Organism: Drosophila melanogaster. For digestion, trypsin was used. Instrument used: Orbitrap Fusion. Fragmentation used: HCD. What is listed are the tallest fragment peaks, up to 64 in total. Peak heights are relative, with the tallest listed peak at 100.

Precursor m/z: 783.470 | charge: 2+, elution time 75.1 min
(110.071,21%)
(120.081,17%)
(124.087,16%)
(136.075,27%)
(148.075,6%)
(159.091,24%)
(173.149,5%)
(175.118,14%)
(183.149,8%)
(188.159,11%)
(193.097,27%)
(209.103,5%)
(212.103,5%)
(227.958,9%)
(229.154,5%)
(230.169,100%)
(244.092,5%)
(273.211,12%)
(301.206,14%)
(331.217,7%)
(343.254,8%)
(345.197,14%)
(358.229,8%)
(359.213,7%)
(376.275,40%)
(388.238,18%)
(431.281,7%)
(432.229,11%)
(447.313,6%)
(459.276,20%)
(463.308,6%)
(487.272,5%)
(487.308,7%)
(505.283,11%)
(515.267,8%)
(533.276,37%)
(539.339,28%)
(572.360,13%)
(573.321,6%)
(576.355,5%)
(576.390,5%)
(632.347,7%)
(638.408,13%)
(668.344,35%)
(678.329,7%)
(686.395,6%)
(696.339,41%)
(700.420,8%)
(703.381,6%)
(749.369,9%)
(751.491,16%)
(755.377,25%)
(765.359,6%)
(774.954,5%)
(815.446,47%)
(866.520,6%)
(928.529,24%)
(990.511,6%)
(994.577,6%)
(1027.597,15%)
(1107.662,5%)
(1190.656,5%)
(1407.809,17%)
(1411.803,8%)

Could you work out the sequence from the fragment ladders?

Neutral mass 1564.925 Da (precursor m/z 783.470, 2+).

y ladder, starting at 19.018 for water plus a proton, read from the C-terminus:
y1 376.275: +357.257 = K(+229.16)
y2 539.339: +163.064 = Y
y3 638.408: +99.069 = V
y4 751.491: +113.083 = L/I
y5 866.520: +115.029 = D
y6 994.577: +128.057 = Q
y7 1107.662: +113.085 = L/I
Remainder from the last y ion to MH+: 458.27 = possibly Q + T, after taking off the terminal +229.16

b ladder as read from the N-terminus, with a proton (1.007) as the base:
b1 301.206: +300.199 = A with the terminal +229.16
b2 388.238: +87.032 = S
b3 459.276: +71.038 = A
b4 572.360: +113.084 = L/I
b5 700.420: +128.060 = Q
b6 815.446: +115.026 = D
b7 928.529: +113.083 = L/I
b8 1027.597: +99.068 = V
b9 1190.656: +163.059 = Y
MH+ less water exceeds the last b ion by 357.27, corresponding to K(+229.16)

Assigned peptide (tmt)-ASALQDLVYK(tmt), theoretical mass 1564.923 Da. The ladders do not distinguish L from I.

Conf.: very high, 99%
Peak assignments:
m/z 376.275: y1
m/z 539.339: y2
m/z 638.408: y3
m/z 751.491: y4
m/z 866.520: y5
m/z 994.577: y6
m/z 1107.662: y7
m/z 301.206: b1
m/z 388.238: b2
m/z 459.276: b3
m/z 572.360: b4
m/z 700.420: b5
m/z 815.446: b6
m/z 928.529: b7
m/z 1027.597: b8
m/z 1190.656: b9
m/z 273.211: a1
m/z 431.281: a3
m/z 774.954: prec-17^2
m/z 136.075: imm(Y)
m/z 230.169: whole tag